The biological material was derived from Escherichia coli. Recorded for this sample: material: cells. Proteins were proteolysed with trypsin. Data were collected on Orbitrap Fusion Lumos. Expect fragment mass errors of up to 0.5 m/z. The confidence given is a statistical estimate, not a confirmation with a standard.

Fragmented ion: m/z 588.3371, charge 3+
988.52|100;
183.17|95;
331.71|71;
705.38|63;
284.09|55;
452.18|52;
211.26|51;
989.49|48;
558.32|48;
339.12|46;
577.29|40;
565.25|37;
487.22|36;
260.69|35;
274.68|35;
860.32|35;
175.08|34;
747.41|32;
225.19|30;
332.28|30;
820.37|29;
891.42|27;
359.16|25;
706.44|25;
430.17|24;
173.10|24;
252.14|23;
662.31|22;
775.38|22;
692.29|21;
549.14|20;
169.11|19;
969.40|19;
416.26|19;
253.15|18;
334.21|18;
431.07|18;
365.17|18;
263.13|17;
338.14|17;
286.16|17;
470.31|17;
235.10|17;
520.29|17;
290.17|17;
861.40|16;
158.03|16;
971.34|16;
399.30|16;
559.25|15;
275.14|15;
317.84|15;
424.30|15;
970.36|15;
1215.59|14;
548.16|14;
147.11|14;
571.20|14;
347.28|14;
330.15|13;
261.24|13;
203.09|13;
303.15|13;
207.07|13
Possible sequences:
- PLLSHNLPADFAALRK - confident
Modified residues: none
Theoretical neutral mass: 1761.9890 Da
Explained intensity: 45%
Bonds covered: 11 of 15
Source protein: Threonine synthase (thrC, P00934)
Protein positions: 407-422
Taxon: Escherichia coli
Order not shown by the fragments: P1-H5
Peak identities: y1 at 147.11; y2 at 303.15; y3 at 416.26; y4 at 487.22; y5 at 558.32; y6 at 705.38; y7 at 820.37; y8 at 891.42; y9 at 988.52; y9³⁺ at 330.15; y11 at 1215.59; b5 at 548.16; b5²⁺ at 274.68; b6 at 662.31; b6²⁺ at 331.71; b7 at 775.38; y2-NH3 at 286.16; a2 at 183.17; a5 at 520.29; a7 at 747.41; y5 M+1 at 559.25; y6 M+1 at 706.44; y9 M+1 at 989.49